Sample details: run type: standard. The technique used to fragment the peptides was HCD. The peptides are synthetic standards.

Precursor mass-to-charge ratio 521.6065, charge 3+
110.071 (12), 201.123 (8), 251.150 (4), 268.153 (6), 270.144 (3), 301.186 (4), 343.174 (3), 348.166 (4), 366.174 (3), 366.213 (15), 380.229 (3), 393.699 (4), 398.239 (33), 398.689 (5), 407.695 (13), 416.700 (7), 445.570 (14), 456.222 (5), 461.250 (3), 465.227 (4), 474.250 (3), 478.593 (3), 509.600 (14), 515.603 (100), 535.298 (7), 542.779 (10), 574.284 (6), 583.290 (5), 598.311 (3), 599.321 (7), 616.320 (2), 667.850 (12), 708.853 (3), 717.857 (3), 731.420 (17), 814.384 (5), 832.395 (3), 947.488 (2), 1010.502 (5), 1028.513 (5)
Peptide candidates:
1. EVHLHSEPVHPPGK (confident, 99%)
Mass error: -1.6 ppm; Backbone bonds with an ion: 11 of 13; Order not shown by the fragments: S6-E7, P12-G13
Peak identities: {"515.603": "parent-H2O³⁺", "398.239": "y_4", "731.420": "y_7", "366.213": "y_7²⁺", "445.570": "y_12³⁺", "407.695": "b_7-H2O²⁺", "110.071": "H immonium", "667.850": "y_12²⁺", "542.779": "y_10²⁺", "201.123": "a_2", "599.321": "y_11²⁺", "535.298": "y_5", "416.700": "b_7²⁺", "574.284": "b_10-H2O²⁺", "268.153": "y_5²⁺", "814.384": "b_7-H2O", "583.290": "b_10²⁺", "1028.513": "b_9", "456.222": "b_8-H2O²⁺", "1010.502": "b_9-H2O", "348.166": "b_3-H2O", "301.186": "y_3", "251.150": "int. HL", "465.227": "b_8²⁺", "832.395": "b_7", "343.174": "b_6-H2O²⁺", "478.593": "y_13³⁺", "366.174": "b_3", "708.853": "b_13²⁺", "380.229": "y_4-H2O", "474.250": "y_9²⁺", "598.311": "b_5-H2O", "461.250": "b_4-H2O", "616.320": "b_5", "947.488": "y_9"}